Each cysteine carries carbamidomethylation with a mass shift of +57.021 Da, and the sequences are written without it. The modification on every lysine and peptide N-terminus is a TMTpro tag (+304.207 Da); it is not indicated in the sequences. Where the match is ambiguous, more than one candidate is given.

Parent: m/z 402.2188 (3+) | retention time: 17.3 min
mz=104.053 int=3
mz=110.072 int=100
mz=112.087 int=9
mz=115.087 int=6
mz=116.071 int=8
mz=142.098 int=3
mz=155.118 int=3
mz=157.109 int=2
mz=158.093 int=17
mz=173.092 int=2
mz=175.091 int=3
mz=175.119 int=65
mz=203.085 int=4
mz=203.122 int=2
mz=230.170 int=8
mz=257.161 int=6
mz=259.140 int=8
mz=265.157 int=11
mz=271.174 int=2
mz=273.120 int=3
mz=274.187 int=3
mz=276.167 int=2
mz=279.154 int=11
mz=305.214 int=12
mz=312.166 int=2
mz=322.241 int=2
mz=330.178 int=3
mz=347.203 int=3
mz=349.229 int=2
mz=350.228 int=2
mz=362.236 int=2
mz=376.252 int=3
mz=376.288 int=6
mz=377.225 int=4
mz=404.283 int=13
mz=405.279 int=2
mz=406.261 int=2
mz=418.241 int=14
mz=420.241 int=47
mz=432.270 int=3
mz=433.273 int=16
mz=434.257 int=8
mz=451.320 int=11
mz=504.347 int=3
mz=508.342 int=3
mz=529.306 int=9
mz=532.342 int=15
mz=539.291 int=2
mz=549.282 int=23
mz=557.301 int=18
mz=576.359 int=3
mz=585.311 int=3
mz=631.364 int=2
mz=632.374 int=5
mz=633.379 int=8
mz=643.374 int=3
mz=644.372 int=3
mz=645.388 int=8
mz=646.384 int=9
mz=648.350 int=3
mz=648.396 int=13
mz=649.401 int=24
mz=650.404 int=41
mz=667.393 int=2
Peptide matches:
#1 DHVMAATR (99%)
Modified residues: only the fixed ones; Formula: C44[13C]7H86N14[15N]2O15S; Calculated monoisotopic mass: 1203.6355 Da; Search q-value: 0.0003; Stretches of unproven order: none
Fragment matches:
M immonium: 104.053
H immonium: 110.072
R-NH3 immonium: 112.087
y1-H2O: 157.109
y1-NH3: 158.093
AT internal: 173.092
MA-CO internal: 175.091
y1: 175.119
MA internal: 203.085
y2-NH3: 259.140
y2: 276.167
b2++: 279.154
intact tag: 305.214
y3-NH3: 330.178
y3: 347.203
y4: 418.241
b1: 420.241
a2: 529.306
b2-H2O: 539.291
y5: 549.282
b2: 557.301
y6: 648.350

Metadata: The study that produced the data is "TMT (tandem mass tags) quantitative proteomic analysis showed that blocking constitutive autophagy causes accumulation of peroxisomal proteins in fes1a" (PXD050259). Sampled organism(s): Arabidopsis thaliana. Experimental condition: material: seedlings; medium: MS solid medium. The proteins underwent trypsin digestion. For these measurements the instrument was Q Exactive HF and fragmentation was done by HCD.